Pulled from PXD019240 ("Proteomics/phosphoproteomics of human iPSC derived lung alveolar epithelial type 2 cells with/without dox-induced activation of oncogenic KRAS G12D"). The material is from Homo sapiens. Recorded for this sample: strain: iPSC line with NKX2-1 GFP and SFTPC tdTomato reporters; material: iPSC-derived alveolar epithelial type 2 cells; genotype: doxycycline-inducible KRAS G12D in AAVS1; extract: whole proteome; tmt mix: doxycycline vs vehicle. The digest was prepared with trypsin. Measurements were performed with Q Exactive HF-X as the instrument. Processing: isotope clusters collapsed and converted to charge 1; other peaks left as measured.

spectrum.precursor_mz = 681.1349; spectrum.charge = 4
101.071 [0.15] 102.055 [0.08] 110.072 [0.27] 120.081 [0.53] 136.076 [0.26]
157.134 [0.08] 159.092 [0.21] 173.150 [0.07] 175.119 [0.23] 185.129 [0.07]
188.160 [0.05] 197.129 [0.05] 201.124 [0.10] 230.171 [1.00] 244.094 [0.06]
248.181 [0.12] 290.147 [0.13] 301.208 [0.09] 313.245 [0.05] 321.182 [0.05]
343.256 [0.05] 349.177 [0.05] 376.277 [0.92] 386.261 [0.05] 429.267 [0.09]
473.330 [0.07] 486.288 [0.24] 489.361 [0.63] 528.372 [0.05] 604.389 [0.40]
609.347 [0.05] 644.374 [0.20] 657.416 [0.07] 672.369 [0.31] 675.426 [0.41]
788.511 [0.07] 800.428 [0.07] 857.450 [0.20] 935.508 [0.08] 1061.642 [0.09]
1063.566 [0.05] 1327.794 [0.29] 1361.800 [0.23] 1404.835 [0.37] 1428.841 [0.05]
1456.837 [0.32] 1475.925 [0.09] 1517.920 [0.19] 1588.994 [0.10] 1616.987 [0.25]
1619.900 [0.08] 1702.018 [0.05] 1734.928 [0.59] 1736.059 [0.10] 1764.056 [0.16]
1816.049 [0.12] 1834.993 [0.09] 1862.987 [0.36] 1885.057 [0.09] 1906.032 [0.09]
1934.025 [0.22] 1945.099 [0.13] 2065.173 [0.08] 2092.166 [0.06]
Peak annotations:
  376.277 y1
  489.361 y2
  604.389 y3
  675.426 y4
  788.511 y5
  301.208 b1
  429.267 b2
  486.288 b3
  672.369 b4
  800.428 b5
  857.450 b6
  1327.794 b8
  1456.837 b9
  1619.900 b10
  1734.928 b11
  1862.987 b12
  1934.025 b13
  657.416 y4-H2O
  644.374 a4
  1428.841 a9
  1834.993 a12
  1906.032 a13
  157.134 int(AL-CO)
  185.129 int(AL)
  244.094 int(DQ)
  528.372 int(GLK(tmt))
  101.071 Q immonium
  102.055 E immonium
  136.076 Y immonium
  159.092 W immonium
  230.171 cleaved tag
Assignment: (tmt)-AQGWQGLK(tmt)EYDQALADLK(tmt)
Confidence in the match: 0.99
Modifications: a TMT 6/10/11-plex tag on the N-terminus, a TMT 6/10/11-plex tag on K8 and a TMT 6/10/11-plex tag on K18 | Calculated monoisotopic mass: 2720.5106 Da | Explained intensity: 65% | Cleavages seen: 16 of 17 | Protein: Peptidyl-prolyl cis-trans isomerase D (PPID, Q08752) | Organism: Homo sapiens | Precursor neutral mass: 2720.510 Da | Residues the ladder does not order: L7-K8